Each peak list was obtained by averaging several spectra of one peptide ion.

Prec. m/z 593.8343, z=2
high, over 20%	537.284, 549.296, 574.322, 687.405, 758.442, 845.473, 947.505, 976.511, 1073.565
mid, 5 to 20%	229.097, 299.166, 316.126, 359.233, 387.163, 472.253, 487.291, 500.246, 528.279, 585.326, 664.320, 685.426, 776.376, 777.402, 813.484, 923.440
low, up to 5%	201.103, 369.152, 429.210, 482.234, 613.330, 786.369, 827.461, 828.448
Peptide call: IPMSAISQALR, very strong
Monoisotopic mass: 1185.6540 Da
Explained intensity: 78%
Cleavages seen: 8 of 10
Order not fixed by the main ion series: A9-R11
Fragment annotation: 201.103 = PM-CO internal, 229.097 = PM internal, 316.126 = PMS internal, 359.233 = y3, 387.163 = PMSA internal, 429.210 = b4, 472.253 = a5, 482.234 = b5-H2O, 487.291 = y4, 500.246 = b5, 528.279 = y10-H2O++, 537.284 = y10++, 574.322 = y5, 585.326 = a6, 613.330 = b6, 687.405 = y6, 758.442 = y7, 827.461 = y8-H2O, 845.473 = y8, 976.511 = y9, 1073.565 = y10

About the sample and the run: Species sampled: Zea mays. Fragmented by CID.